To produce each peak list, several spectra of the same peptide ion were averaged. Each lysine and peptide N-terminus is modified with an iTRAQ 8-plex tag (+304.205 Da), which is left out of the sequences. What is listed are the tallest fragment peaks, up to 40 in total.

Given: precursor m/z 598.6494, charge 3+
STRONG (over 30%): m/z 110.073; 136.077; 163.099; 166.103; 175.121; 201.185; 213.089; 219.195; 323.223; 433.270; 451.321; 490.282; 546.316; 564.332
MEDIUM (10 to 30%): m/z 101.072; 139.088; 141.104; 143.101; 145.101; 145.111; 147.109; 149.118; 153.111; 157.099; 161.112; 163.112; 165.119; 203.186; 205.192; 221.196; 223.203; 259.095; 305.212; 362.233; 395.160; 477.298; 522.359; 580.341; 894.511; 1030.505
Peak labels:
175.121 → y1 +R
490.282 → y4 +PAF
1030.505 → y9
477.298 → b2 +TA
564.332 → b3 +S
305.212 → intact tag
Peptide candidates: {"TASISPDVNDPAFR": "90%"}
Explained intensity: 22%
Cleavages seen: 5 of 13

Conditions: The biological source of the sample is Escherichia coli. How were the ions fragmented? By HCD.